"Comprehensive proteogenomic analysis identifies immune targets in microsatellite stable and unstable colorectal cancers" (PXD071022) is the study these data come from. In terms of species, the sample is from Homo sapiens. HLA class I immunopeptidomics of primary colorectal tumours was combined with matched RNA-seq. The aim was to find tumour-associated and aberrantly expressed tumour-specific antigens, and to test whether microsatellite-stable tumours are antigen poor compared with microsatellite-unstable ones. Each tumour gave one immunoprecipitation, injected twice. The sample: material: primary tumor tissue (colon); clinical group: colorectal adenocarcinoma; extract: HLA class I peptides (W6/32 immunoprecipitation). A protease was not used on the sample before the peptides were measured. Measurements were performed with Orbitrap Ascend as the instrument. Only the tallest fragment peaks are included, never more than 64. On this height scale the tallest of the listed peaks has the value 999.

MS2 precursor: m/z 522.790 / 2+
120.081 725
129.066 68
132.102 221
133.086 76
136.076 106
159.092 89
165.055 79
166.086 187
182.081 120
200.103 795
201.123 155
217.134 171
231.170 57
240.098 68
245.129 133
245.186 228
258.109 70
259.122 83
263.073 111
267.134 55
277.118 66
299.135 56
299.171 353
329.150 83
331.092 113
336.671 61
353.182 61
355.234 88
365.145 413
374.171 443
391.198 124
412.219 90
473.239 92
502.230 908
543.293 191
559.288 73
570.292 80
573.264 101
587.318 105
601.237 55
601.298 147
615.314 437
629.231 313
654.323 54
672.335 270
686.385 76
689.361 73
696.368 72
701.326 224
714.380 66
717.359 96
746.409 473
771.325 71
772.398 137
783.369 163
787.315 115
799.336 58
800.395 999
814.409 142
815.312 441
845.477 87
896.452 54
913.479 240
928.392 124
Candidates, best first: {"AQVPFEQIL": 0.99}
Modified residues: none | Molecular formula: C49H77N11O14 | Theoretical neutral mass: 1043.5651 Da | Matched intensity: 62% | Source protein: Calcium and integrin-binding protein 1 (CIB1, Q99828) | Protein's organism: Homo sapiens | Observed mass: 1043.565 Da | Order not shown by the fragments: A1-Q2, P4-F5
Ions assigned:
b7	800.395
PFEQ internal	502.230
b2	200.103
Imm-F	120.081
y6	746.409
PFE internal	374.171
PFEQI internal	615.314
b3	299.171
b6	672.335
b8	913.479
y2	245.186
y1	132.102
b5	543.293
PF-CO internal	217.134
b7-NH3	783.369
a7	772.398
PF internal	245.129
VPFE internal	473.239
y3-H2O	355.234
y7	845.477
EQ internal	258.109
EQ-H2O internal	240.098
FE internal	277.118
b8-NH3	896.452
b6-H2O	654.323